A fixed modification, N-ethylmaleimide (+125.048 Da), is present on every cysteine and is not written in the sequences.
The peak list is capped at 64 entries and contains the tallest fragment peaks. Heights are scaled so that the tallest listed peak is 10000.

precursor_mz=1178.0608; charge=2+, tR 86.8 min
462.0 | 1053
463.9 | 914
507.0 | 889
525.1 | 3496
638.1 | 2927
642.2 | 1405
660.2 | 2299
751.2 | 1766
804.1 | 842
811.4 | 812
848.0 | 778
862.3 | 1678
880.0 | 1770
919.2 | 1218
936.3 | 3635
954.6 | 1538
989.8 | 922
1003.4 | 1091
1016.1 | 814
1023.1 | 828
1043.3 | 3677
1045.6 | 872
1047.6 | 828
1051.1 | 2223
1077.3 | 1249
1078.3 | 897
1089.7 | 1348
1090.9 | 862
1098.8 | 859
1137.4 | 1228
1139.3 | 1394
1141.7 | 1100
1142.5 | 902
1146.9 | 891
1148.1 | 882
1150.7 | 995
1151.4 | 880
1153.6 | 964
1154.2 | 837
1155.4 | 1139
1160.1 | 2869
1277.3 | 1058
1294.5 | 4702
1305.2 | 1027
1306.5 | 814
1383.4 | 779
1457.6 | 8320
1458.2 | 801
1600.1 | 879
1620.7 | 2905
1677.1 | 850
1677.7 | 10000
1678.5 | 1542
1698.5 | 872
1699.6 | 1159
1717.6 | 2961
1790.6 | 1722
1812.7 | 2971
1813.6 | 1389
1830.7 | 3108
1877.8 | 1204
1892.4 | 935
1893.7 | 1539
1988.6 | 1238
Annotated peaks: 525.1 y5, 638.1 y6, 660.2 b7-18, 751.2 y7, 862.3 y8-17, 936.3 y9, 989.8 y18(2+), 1043.3 b10-18, 1294.5 y12, 1457.6 y13, 1620.7 y14, 1677.7 y15, 1699.6 b16-18, 1717.6 b16, 1790.6 y16, 1812.7 b17-18, 1813.6 b17-18 M+1, 1830.7 b17, 1877.8 y17
Match: GTFATSLGYYNEDGQIIGTGYK
Confidence in the match: 99%
Next best: nothing close
PTMs: none | Molecular formula: C106H155N25O36 | Theoretical neutral mass: 2354.1067 Da | Error: +0.2 ppm | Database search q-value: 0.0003

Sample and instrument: The protein sample was treated with trypsin for digestion. Recorded with CID fragmentation (instrument: Orbitrap Fusion Lumos). Expect fragment mass errors of up to 0.5 m/z.